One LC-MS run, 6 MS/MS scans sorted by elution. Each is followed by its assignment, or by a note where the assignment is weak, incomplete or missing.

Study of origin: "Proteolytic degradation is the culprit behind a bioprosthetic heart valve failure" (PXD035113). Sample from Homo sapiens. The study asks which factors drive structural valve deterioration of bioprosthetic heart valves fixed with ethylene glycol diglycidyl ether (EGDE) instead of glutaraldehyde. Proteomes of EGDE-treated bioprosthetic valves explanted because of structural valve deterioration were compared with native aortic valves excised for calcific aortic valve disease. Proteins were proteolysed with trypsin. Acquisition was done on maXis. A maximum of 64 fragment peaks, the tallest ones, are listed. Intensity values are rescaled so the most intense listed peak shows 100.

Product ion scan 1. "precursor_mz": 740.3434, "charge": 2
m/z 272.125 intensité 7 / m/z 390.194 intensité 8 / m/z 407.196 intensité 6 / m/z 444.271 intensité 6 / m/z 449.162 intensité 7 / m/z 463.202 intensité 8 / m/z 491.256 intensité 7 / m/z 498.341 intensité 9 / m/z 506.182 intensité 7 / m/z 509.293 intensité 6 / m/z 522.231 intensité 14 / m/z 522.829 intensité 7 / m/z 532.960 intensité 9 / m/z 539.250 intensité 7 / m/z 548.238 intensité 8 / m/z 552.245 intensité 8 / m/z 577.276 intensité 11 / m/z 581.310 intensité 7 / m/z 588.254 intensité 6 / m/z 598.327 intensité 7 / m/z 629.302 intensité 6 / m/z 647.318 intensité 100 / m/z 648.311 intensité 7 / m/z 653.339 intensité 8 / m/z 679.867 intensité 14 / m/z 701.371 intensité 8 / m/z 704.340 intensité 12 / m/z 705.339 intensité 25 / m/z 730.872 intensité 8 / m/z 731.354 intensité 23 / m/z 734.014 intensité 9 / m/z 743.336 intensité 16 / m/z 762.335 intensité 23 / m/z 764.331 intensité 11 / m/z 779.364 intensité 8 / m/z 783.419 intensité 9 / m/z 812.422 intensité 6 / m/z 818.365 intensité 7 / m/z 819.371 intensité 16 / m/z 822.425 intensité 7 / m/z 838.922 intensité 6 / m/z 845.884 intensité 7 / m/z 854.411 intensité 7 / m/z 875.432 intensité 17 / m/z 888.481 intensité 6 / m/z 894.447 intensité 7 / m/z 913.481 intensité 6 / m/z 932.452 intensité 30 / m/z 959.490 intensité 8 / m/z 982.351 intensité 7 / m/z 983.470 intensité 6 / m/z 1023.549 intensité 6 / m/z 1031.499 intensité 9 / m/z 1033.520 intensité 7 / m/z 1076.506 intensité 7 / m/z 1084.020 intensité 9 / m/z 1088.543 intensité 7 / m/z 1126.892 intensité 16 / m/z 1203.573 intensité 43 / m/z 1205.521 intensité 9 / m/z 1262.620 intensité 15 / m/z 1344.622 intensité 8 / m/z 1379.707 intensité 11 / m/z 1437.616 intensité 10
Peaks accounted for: y5 (647.32); y6 +D[+57.0215] (819.37); y7 +L (932.45); y9 +GV (1088.54); y10 +D (1203.57); b5 (548.24); y5-18 (629.30); internal DGV (272.13)
Top candidate: FEDGVLD[+57.0215]PDYPR
Est. probability: 70%
Other possibilities: none

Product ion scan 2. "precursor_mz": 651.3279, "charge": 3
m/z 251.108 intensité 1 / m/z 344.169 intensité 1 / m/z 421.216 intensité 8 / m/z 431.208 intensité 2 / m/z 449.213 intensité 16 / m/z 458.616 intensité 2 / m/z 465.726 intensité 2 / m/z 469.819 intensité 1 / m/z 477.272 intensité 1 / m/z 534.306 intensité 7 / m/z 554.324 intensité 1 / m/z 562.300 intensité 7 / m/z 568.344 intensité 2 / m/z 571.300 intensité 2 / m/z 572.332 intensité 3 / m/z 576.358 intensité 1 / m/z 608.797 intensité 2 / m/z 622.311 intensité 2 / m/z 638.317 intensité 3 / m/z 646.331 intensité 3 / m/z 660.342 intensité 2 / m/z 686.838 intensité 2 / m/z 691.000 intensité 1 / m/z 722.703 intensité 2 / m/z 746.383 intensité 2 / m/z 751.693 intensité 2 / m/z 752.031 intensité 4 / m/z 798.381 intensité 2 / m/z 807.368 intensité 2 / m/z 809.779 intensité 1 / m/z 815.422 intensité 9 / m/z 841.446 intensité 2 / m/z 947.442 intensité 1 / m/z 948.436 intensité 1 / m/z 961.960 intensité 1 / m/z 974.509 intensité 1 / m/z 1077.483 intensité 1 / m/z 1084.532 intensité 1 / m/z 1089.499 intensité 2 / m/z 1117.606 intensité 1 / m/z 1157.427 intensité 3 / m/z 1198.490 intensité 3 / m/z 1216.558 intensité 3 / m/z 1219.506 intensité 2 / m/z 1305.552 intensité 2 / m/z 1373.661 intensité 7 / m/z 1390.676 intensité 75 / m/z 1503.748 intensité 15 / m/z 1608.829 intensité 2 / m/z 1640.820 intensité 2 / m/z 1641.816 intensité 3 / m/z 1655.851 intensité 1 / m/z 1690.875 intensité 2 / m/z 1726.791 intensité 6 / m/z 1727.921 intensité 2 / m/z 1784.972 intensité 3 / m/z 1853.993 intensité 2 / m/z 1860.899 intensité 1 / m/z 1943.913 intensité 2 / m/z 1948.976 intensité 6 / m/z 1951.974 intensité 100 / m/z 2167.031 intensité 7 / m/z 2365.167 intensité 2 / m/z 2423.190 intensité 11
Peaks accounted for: y6 (815.42); y7^2+ +D (465.73); y11 (1390.68); y12 +L (1503.75); y13 +H (1640.82); b4 (449.21); b5 +L (562.30); b7 +PS (746.38); y10-18^2+ (638.32); y11-17 (1373.66); y11-18^2+ (686.84); b4-18 (431.21); a5 (534.31); precursor (1951.97); y13 M+1 (1641.82)
Top candidate: [-18.0106]-ELSHLPSLYDYSAYRR
Est. probability: 35%
Other possibilities: none

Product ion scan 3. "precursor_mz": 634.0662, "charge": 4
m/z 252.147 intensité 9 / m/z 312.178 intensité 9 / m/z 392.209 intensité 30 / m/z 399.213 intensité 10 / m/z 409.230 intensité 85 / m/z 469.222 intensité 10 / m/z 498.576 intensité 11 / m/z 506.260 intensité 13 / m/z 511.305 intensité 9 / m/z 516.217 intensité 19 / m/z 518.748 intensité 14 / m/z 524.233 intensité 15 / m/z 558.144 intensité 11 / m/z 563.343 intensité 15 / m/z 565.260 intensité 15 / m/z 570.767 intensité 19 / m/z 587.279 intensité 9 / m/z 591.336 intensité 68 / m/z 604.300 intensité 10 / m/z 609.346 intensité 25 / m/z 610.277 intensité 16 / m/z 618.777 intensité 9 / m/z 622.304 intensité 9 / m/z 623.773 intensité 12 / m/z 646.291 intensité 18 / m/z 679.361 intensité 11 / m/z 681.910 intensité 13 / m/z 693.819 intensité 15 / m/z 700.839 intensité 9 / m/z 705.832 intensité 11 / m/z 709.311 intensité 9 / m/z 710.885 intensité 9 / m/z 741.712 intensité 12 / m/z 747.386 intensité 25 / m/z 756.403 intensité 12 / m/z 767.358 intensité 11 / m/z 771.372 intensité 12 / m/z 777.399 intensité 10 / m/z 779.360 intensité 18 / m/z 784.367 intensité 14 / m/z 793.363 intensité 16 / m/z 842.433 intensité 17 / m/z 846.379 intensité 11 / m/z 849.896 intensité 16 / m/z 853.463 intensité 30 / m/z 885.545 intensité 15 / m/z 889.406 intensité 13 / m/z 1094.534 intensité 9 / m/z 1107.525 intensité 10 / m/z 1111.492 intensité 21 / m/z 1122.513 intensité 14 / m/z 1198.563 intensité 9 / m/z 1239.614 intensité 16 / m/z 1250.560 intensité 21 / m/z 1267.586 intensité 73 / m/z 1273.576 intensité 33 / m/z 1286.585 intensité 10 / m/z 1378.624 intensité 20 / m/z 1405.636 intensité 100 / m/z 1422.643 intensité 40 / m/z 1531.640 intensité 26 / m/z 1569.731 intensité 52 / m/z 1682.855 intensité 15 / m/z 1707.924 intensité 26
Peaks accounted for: none made
Top candidate: unidentified

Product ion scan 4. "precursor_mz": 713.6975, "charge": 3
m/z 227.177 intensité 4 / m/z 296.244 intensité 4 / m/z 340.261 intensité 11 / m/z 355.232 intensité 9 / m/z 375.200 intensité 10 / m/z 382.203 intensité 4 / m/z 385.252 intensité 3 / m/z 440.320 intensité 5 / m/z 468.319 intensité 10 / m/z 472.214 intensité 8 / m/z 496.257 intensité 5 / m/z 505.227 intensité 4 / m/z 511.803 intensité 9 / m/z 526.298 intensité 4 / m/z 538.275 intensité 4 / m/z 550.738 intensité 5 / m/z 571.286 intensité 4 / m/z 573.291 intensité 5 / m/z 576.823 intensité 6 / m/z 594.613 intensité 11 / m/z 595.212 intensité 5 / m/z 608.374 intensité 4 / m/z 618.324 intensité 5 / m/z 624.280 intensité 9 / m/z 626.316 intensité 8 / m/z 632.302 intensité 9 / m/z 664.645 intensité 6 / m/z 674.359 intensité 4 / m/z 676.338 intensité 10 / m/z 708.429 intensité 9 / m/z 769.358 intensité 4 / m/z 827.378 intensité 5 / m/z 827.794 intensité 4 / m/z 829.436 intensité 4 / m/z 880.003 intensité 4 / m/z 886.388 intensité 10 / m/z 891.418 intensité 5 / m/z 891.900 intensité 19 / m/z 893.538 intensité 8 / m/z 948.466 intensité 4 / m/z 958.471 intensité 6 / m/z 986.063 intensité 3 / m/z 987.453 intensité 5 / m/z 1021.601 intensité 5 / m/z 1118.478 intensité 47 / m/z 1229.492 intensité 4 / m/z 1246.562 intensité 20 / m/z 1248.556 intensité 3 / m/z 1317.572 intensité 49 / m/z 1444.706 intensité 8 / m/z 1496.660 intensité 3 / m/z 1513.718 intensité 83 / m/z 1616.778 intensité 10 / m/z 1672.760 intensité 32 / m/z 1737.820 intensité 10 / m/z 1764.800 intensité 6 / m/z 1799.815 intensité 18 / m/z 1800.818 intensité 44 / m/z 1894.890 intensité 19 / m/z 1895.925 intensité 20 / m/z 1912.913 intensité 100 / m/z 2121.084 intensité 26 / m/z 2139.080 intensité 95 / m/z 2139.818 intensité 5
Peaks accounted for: y3 +AER (375.20); y4 +D[-18.0106] (472.21); y5 +V (571.29); y8 +EDA (886.39); y9 +T (987.45); y10 +M (1118.48); y12 +AQ (1317.57); y14 +PV (1513.72); y17 +QGT (1799.82); y18 +L (1912.91); b2 +IL (227.18); b3 +L (340.26); b4 +Q (468.32); b9 (893.54); b10 +Q (1021.60); y10-18^2+ (550.74); y11-17 (1229.49); y14-17 (1496.66); y16-18^2+ (827.38); y17-18^2+ (891.42); y17-17^2+ (891.90); y18-18 (1894.89); b6-18 (608.37); precursor (2139.08); internal LLQ (355.23)
Top candidate: ILLQGTPVAQMTEDAVD[-18.0106]AER
Est. probability: 80%
Other possibilities: none

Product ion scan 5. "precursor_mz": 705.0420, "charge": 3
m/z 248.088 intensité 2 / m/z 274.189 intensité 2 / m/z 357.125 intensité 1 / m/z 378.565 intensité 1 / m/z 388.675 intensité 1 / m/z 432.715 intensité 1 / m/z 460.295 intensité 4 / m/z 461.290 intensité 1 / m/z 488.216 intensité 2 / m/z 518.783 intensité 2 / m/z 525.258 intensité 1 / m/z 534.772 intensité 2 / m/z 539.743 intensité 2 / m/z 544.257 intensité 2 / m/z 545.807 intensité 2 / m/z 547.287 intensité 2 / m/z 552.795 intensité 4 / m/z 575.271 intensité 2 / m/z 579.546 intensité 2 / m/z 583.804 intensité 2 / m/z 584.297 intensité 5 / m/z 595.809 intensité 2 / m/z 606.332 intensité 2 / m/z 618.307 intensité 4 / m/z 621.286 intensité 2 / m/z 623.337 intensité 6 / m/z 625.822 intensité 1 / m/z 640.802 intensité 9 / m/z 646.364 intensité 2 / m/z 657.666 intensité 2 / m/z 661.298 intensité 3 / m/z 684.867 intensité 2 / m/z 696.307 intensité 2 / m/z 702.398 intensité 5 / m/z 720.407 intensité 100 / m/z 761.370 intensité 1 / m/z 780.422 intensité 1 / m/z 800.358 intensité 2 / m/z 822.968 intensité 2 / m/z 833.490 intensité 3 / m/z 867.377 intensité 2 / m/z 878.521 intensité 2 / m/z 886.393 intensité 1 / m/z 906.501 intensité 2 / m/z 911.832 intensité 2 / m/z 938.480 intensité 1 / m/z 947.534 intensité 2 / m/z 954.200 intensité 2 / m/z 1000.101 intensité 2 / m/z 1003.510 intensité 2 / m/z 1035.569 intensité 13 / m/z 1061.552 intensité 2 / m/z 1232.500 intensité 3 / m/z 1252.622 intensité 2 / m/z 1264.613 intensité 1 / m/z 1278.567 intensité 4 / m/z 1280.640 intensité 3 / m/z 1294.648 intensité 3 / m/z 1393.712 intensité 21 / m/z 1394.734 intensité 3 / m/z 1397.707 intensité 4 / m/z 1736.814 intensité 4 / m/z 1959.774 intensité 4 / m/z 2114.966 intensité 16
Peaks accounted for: y2 +VR (274.19); y4 +SV (460.30); y6 +PY (720.41); y7 +I (833.49); y8 +N (947.53); b4 (547.29); b5 +V (646.36); b7 +FL (906.50); b8 +E (1035.57); b9^2+ +M (583.80); b10 +N (1280.64); b11 +I (1393.71); y5-17 (606.33); y6-18 (702.40); y9-17 (1061.55); y10-17^2+ (595.81); a7 (878.52); internal LEMN (488.22)
Top candidate: [+57.0215]-VFKDVFLEMNIPYSVVR
Est. probability: 30%
Other possibilities: VFK[+57.0215]DVFLEMNIPYSVVR (confidence 25%); VFKD[+57.0215]VFLEMNIPYSVVR (confidence 15%)

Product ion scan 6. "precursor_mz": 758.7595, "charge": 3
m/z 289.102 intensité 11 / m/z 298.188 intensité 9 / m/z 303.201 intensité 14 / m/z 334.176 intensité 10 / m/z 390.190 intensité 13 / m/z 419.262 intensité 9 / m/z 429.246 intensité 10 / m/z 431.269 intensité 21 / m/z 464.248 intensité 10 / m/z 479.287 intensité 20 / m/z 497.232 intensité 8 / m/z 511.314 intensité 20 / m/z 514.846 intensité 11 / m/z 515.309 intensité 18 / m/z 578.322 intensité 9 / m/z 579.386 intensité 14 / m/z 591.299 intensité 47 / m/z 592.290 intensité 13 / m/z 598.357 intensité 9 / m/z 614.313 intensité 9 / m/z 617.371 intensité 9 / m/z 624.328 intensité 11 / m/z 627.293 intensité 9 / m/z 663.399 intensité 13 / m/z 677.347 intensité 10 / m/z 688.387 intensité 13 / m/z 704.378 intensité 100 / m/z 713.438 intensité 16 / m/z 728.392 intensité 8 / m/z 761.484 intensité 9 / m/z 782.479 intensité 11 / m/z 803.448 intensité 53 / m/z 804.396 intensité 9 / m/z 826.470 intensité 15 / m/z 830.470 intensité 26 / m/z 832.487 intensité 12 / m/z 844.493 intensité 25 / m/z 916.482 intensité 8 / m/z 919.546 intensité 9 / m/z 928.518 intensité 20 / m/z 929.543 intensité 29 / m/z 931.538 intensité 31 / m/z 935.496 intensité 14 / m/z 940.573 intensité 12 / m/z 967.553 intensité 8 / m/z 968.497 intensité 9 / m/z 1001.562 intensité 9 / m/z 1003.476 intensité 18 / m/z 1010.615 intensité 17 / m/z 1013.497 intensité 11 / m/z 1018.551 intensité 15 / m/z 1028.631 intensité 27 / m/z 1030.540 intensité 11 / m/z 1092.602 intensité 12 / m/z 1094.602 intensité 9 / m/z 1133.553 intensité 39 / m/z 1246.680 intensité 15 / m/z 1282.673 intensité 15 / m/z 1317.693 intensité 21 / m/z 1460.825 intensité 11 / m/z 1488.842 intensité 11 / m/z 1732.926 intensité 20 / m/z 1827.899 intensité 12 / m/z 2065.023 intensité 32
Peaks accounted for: none made
Top candidate: unassigned